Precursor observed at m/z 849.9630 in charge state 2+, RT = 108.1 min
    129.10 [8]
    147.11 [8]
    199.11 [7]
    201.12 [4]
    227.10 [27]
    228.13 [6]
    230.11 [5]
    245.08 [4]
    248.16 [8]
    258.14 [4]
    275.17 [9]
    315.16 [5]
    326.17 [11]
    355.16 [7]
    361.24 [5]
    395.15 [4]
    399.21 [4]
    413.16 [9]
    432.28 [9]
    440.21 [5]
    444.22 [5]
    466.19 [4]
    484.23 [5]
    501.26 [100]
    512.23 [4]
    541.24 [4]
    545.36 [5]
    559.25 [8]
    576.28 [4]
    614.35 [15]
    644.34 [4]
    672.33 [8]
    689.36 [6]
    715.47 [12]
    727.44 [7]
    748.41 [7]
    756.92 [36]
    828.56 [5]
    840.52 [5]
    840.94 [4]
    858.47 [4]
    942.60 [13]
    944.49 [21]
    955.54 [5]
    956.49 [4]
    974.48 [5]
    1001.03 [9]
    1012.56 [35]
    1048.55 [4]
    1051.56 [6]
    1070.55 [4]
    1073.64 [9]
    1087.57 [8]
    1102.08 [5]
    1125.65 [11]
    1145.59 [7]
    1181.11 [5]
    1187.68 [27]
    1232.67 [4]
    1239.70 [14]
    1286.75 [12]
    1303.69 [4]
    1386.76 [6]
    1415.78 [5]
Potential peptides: {"DAPEVNMNLGLIALTK": "90%"}
PTMs: none | Calculated mass: 1697.9022 Da | Matched intensity: 33% | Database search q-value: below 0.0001 | Neutral mass: 1697.911 Da | Residues whose order the peaks leave open: D1-A2, G10-L11
Fragment ions:
    129.10 [8] = y1-H2O
    147.11 [8] = y1
    199.11 [7] = unknown
    201.12 [4] = unknown
    227.10 [27] = unknown
    228.13 [6] = unknown
    230.11 [5] = unknown
    245.08 [4] = unknown
    248.16 [8] = y2
    258.14 [4] = unknown
    275.17 [9] = unknown
    315.16 [5] = unknown
    326.17 [11] = internal PEV
    355.16 [7] = unknown
    361.24 [5] = y3
    395.15 [4] = b4-H2O
    399.21 [4] = unknown
    413.16 [9] = b4
    432.28 [9] = y4
    440.21 [5] = internal PEVN
    444.22 [5] = unknown
    466.19 [4] = unknown
    484.23 [5] = unknown
    501.26 [100] = unknown
    512.23 [4] = b5
    541.24 [4] = unknown
    545.36 [5] = y5
    559.25 [8] = unknown
    576.28 [4] = unknown
    614.35 [15] = unknown
    644.34 [4] = unknown
    672.33 [8] = unknown
    689.36 [6] = unknown
    715.47 [12] = y7
    727.44 [7] = unknown
    748.41 [7] = y14-NH3²⁺
    756.92 [36] = y14²⁺
    828.56 [5] = y8
    840.52 [5] = unknown
    840.94 [4] = p-H2O²⁺
    858.47 [4] = unknown
    942.60 [13] = y9
    944.49 [21] = unknown
    955.54 [5] = unknown
    956.49 [4] = unknown
    974.48 [5] = unknown
    1001.03 [9] = unknown
    1012.56 [35] = unknown
    1048.55 [4] = unknown
    1051.56 [6] = unknown
    1070.55 [4] = unknown
    1073.64 [9] = y10
    1087.57 [8] = unknown
    1102.08 [5] = unknown
    1125.65 [11] = unknown
    1145.59 [7] = unknown
    1181.11 [5] = unknown
    1187.68 [27] = y11
    1232.67 [4] = unknown
    1239.70 [14] = unknown
    1286.75 [12] = y12
    1303.69 [4] = unknown
    1386.76 [6] = unknown
    1415.78 [5] = y13

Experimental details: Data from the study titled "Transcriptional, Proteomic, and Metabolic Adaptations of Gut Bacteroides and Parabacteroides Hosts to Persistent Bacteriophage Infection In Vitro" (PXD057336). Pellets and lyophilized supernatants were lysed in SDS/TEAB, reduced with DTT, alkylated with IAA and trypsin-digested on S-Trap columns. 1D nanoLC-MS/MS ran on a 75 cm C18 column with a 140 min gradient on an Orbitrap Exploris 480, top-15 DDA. The digesting enzyme was trypsin. Which instrument and fragmentation? Orbitrap Exploris 480 and HCD.